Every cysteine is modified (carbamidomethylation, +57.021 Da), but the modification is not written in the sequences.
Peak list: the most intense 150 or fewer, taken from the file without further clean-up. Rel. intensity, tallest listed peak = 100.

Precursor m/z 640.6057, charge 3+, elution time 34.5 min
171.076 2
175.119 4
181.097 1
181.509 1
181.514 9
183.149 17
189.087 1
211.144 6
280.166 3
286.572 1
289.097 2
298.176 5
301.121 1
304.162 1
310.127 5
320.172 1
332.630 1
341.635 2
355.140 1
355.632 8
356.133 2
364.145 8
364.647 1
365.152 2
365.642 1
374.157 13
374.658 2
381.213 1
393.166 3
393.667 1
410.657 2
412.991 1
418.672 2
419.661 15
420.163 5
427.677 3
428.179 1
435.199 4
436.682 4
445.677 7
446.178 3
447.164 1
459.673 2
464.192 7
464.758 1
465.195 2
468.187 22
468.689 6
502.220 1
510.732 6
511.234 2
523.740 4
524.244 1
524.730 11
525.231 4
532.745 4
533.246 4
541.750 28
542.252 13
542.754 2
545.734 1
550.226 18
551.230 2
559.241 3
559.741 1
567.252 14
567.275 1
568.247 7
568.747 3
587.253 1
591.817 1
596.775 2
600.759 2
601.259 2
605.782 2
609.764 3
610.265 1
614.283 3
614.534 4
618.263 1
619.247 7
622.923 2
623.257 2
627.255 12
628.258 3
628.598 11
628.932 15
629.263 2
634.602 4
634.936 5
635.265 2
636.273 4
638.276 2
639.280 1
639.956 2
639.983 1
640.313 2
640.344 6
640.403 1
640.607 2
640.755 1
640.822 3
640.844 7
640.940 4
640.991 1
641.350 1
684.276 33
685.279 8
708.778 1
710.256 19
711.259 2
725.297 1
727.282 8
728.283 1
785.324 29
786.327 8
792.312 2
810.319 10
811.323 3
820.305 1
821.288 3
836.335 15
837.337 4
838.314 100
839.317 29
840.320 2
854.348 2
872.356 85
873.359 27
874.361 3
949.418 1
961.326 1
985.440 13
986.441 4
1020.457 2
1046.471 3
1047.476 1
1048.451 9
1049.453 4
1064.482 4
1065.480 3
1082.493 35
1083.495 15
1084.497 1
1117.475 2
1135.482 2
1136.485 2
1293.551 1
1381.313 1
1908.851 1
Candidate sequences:
1. RYDDCQPLSTGYCER (prob. 0.99)
Calculated monoisotopic mass: 1918.7938 Da
Share of listed intensity explained: 76%
Bonds covered: 13 of 14
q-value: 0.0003
Species: Chlamydomonas reinhardtii
Order not shown by the fragments: R1-Y2
Fragment matches: {"175.119": "y1", "304.162": "y2", "464.192": "y3", "627.255": "y4", "684.276": "y5", "785.324": "y6", "393.166": "y6^2", "872.356": "y7", "436.682": "y7^2", "985.440": "y8", "1082.493": "y9", "541.750": "y9^2", "605.782": "y10^2", "320.172": "b2", "435.199": "b3", "550.226": "b4", "710.256": "b5", "355.632": "b5^2", "838.314": "b6", "419.661": "b6^2", "468.187": "b7^2", "1048.451": "b8", "524.730": "b8^2", "1135.482": "b9", "568.247": "b9^2", "1293.551": "b11", "447.164": "y3-NH3", "854.348": "y7-H2O", "427.677": "y7-H2O^2", "1064.482": "y9-H2O", "532.745": "y9-H2O^2", "596.775": "y10-H2O^2", "792.312": "y13-NH3^2", "820.305": "b6-H2O", "821.288": "b6-NH3", "410.657": "b6-H2O^2", "459.673": "b7-NH3^2", "1117.475": "b9-H2O", "559.241": "b9-H2O^2", "609.764": "b10-H2O^2", "638.276": "b11-H2O^2", "810.319": "a6", "1020.457": "a8", "634.602": "precursor-H2O^3", "640.607": "precursor^3", "171.076": "int. ST-H2O", "183.149": "int. PL-CO", "189.087": "int. ST", "211.144": "int. PL", "280.166": "int. PLS-H2O", "289.097": "int. CQ", "298.176": "int. PLS", "356.133": "b5^2 isotope", "393.667": "y6^2 isotope", "420.163": "b6^2 isotope", "428.179": "y7-H2O^2 isotope", "465.195": "y3 isotope", "468.689": "b7^2 isotope", "525.231": "b8^2 isotope", "533.246": "y9-H2O^2 isotope", "542.252": "y9^2 isotope", "542.754": "y9^2 2nd isotope", "551.230": "b4 isotope", "559.741": "b9-H2O^2 isotope", "568.747": "b9^2 isotope", "610.265": "b10-H2O^2 isotope", "628.258": "y4 isotope", "629.263": "y4 2nd isotope", "634.936": "precursor-H2O^3 isotope", "635.265": "precursor-H2O^3 2nd isotope", "685.279": "y5 isotope", "711.259": "b5 isotope", "786.327": "y6 isotope", "811.323": "a6 isotope", "839.317": "b6 isotope", "840.320": "b6 2nd isotope", "873.359": "y7 isotope", "874.361": "y7 2nd isotope", "986.441": "y8 isotope", "1049.453": "b8 isotope", "1065.480": "y9-H2O isotope", "1083.495": "y9 isotope", "1084.497": "y9 2nd isotope", "1136.485": "b9 isotope"}

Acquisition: organism=Chlamydomonas reinhardtii. Sample conditions: strain: CC-4422 (dhc1b-3, mt+); genotype: dhc1b-3 temperature-sensitive dynein-2 heavy chain mutant; material: cilia; treatment: 34 °C for 10 hours, in situ DSSO cross-linking; medium: Tris-acetate-phosphate (TAP); extract: DSSO cross-linked peptides, size exclusion chromatography fraction; fraction: SEC B12. The proteins were cleaved with trypsin. Instrument: Orbitrap Eclipse.